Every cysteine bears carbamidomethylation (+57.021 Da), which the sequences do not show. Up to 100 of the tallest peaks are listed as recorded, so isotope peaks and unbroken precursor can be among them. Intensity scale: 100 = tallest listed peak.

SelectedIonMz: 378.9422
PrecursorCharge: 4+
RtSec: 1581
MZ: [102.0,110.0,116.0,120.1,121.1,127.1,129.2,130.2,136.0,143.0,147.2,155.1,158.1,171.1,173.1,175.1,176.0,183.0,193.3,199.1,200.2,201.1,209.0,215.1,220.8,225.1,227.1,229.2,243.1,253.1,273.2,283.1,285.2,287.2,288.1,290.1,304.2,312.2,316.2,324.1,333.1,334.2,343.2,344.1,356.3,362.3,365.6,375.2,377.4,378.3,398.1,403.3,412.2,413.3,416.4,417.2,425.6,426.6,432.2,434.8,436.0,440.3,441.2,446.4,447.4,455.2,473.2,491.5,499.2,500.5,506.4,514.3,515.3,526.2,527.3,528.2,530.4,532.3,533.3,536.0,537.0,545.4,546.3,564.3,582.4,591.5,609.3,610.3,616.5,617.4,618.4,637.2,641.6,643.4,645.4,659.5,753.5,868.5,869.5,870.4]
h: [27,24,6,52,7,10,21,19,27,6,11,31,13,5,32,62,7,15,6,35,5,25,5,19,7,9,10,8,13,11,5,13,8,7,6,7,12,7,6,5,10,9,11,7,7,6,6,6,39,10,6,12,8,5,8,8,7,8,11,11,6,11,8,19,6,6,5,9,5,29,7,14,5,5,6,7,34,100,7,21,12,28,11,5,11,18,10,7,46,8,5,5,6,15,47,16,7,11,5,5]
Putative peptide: LEAEAMDHALKER
Conf.: very strong
PTMs: none
Calculated monoisotopic mass: 1511.7402 Da
Precursor error: -0.4 ppm
Share of listed intensity explained: 35%
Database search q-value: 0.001
Protein match: Uncharacterized protein (TGME49_244470, S8GFE9)
Protein positions: 876-888
Observed mass: 1511.740 Da
Residues the ladder does not order: L1-E2, A3-E4
Annotation:
y1: 175.1
y2: 304.2
y3: 432.2
y4: 545.4
y5: 616.5
y6: 753.5
y7: 868.5
y7^2: 434.8
y8^2: 500.5
y9^2: 536.0
b2: 243.1
b5: 514.3
b6: 645.4
b8-18^2: 440.3
b10-18^2: 532.3
a2: 215.1
imm H: 110.0
b5 13C: 515.3
y4 13C: 546.3
y5 13C: 617.4
y7 13C: 869.5

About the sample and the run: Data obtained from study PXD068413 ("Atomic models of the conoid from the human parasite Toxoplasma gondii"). The sample was sourced from Toxoplasma gondii. Digestion of the proteins employed trypsin. The peptides were measured on Orbitrap Eclipse. MS2 resolution: low (0.5 m/z tolerance).